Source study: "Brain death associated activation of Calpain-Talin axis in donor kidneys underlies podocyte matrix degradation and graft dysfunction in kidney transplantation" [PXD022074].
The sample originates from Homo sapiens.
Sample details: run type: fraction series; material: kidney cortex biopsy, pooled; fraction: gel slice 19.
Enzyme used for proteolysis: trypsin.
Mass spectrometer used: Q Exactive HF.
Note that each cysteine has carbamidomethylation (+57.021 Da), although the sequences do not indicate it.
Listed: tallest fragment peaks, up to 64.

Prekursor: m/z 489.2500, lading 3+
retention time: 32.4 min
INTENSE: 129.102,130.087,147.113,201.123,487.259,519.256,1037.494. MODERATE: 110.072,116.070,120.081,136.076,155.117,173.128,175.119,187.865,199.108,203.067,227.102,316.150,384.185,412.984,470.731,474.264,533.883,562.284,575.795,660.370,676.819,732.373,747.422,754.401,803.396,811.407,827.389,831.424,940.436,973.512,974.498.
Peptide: LSDIPEGKNM[Oxidation]AFK
Conf.: 0.99
Mods: oxidation on M10
Calculated mass: 1464.7283 Da
Measured neutral mass: 1464.728 Da
Order not shown by the fragments: K8-F12
Peak annotations: imm. F = 120.081; y1-H2O = 129.102; y1-NH3 = 130.087; y1 = 147.113; a2 = 173.128; int(PE-CO) = 199.108; b2 = 201.123; int(SD) = 203.067; int(PE) = 227.102; b3 = 316.150; y8++ = 470.731; y9-CH4SO++ = 487.259; y9++ = 519.256; y10++ = 575.795; y12++ = 676.819; y6 = 754.401; y7 = 811.407; y9-CH4SO = 973.512; y9 = 1037.494